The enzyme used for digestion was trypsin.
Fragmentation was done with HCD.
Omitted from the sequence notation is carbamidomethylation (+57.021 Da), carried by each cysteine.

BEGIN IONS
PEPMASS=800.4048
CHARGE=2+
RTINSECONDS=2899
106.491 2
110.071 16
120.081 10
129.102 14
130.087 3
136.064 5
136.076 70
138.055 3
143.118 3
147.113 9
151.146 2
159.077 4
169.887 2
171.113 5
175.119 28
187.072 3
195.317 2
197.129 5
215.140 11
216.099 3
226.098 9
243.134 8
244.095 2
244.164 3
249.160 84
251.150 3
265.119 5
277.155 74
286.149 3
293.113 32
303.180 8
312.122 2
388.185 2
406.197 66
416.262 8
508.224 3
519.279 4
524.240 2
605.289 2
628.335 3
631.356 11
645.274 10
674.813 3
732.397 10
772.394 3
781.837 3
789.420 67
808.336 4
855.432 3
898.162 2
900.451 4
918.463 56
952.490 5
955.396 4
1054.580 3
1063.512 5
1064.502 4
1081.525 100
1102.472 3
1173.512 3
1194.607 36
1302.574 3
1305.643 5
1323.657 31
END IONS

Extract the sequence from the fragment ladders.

Precursor record: m/z 800.4048 | charge 2+ | neutral mass 1598.795 Da.

From a start of water plus a proton (19.018), the y ions read from the C-terminal end:
y1 175.119: +156.101 = R
y2 303.180: +128.061 = Q
y3 416.262: +113.082 = L/I
y5 631.356: +215.094 = a gap consistent with N + T, or Q + S
y6 732.397: +101.041 = T
y7 789.420: +57.023 = G
y8 918.463: +129.043 = E
y9 1081.525: +163.062 = Y
y10 1194.607: +113.082 = L/I
y11 1323.657: +129.050 = perhaps E
End of the y ladder to MH+: 276.15 = a gap consistent with L/I + Y

For the b series, read from the N-terminus and start from a proton (1.007):
b2 277.155: +276.148 = a gap consistent with L/I + Y
b3 406.197: +129.042 = perhaps E
b4 519.279: +113.082 = L/I

From these steps alone: {276.148}{129.042}LYEGT{215.094}LQR. L is written for L/I.

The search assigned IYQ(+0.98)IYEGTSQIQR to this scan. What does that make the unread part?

Gap 276.148 -> IY (276.147)
Gap 129.042 -> Q(+0.98) (129.043)
Gap 215.094 -> SQ (215.091)
The peptide's calculated mass is 1598.794 Da.

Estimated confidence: very high, 99%
Fragment ions:
175.119  y1
303.180  y2
416.262  y3
631.356  y5
732.397  y6
789.420  y7
918.463  y8
1081.525  y9
1194.607  y10
1323.657  y11
277.155  b2
406.197  b3
519.279  b4
286.149  y2-17
772.394  y7-17
900.451  y8-18
1063.512  y9-18
1064.502  y9-17
1305.643  y11-18
388.185  b3-18
249.160  a2
159.077  internal-GT
187.072  internal-EG
215.140  internal-Q(+0.98)I-28
216.099  internal-SQ
243.134  internal-Q(+0.98)I
265.119  internal-YQ(+0.98)-28
293.113  internal-YQ(+0.98)
136.076  immonium Y